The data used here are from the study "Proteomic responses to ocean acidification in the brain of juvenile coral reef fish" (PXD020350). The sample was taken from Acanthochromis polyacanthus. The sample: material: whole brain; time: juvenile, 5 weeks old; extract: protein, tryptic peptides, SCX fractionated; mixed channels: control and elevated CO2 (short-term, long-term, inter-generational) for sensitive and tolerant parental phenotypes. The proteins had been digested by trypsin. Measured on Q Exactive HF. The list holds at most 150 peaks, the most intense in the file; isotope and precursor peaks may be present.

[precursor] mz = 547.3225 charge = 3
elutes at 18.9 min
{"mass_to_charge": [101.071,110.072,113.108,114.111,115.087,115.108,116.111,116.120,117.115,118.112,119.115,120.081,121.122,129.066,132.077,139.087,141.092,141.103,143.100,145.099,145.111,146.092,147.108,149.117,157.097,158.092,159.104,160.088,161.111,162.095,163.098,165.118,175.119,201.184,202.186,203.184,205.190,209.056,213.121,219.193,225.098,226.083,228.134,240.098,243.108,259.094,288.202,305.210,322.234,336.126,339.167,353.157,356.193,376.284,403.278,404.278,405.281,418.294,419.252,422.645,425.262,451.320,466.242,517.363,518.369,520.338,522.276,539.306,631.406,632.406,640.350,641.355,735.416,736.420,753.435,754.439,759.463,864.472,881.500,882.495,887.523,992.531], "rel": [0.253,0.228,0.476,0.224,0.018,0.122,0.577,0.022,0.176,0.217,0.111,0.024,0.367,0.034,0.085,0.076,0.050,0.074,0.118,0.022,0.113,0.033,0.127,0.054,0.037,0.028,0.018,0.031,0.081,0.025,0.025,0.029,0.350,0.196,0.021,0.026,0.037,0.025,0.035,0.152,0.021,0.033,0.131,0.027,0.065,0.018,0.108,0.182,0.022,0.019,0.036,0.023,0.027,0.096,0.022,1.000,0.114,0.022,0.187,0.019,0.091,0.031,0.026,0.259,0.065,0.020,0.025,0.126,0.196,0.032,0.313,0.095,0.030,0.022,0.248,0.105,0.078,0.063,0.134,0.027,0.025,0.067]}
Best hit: [iTRAQ8plex]-VLNQQLTNHIR (0.99)
Mods: an iTRAQ 8-plex tag on the N-terminus
Molecular formula: C64[13C]7H122N23[15N]O20
Explained intensity: 77%
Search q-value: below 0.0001
Measured neutral mass: 1638.946 Da
Residues the ladder does not order: none
Ion assignments:
| m/z | ion |
|---|---|
| 175.119 | y1 |
| 288.202 | y2 |
| 425.262 | y3 |
| 539.306 | y4 |
| 640.350 | y5 |
| 753.435 | y6 |
| 881.500 | y7 |
| 404.278 | b1 |
| 517.363 | b2 |
| 631.406 | b3 |
| 759.463 | b4 |
| 887.523 | b5 |
| 158.092 | y1-NH3 |
| 522.276 | y4-NH3 |
| 735.416 | y6-H2O |
| 864.472 | y7-NH3 |
| 992.531 | y8-NH3 |
| 376.284 | a1 |
| 228.134 | internal-LN |
| 243.108 | internal-NQ |
| 353.157 | internal-TNH |
| 356.193 | internal-LNQ |
| 466.242 | internal-LTNH |
| 101.071 | immonium Q |
| 110.072 | immonium H |
| 305.210 | whole tag |
| 113.108 | reporter |
| 114.111 | reporter |
| 115.108 | reporter |
| 116.111 | reporter |
| 116.120 | reporter |
| 117.115 | reporter |
| 118.112 | reporter |
| 119.115 | reporter |
| 121.122 | reporter |
| 405.281 | b1 13C |
| 518.369 | b2 13C |
| 632.406 | b3 13C |
| 641.355 | y5 13C |
| 736.420 | y6-H2O 13C |
| 754.439 | y6 13C |